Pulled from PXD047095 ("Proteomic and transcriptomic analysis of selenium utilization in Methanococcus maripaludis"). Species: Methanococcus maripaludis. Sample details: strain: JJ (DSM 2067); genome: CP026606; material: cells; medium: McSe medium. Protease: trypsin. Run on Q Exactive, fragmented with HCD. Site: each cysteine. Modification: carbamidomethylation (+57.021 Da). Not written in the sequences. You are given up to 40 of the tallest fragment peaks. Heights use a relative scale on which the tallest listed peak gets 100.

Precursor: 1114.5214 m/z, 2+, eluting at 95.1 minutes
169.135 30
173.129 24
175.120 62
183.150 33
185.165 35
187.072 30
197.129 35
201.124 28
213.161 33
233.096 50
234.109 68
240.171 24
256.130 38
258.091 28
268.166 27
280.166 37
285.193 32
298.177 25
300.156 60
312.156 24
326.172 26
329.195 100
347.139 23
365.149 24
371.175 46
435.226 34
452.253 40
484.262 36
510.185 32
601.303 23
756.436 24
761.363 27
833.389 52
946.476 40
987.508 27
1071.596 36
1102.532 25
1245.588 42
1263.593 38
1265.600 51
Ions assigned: y2+ = 234.109; y3+ = 365.149; b3+ = 300.156; b7+ = 833.389; b8+ = 946.476; b11+ = 1263.593; y3-H2O+ = 347.139; b11-H2O+ = 1245.588; internal PVT-H2O = 280.166; internal PVT = 298.177; internal EPV = 326.172; internal PCL = 371.175; internal PCLL = 484.262; internal PVTATM = 601.303
Sequences that fit: {"LADYPCLLTSEPVTATMMTN": "90%"}
Monoisotopic mass: 2227.0211 Da | Explained intensity: 37% | Bond coverage: 6 of 19 | Neutral mass: 2227.028 Da | Residues the ladder does not order: L1-D3, Y4-L7, T9-E11, P12-M17, T19-N20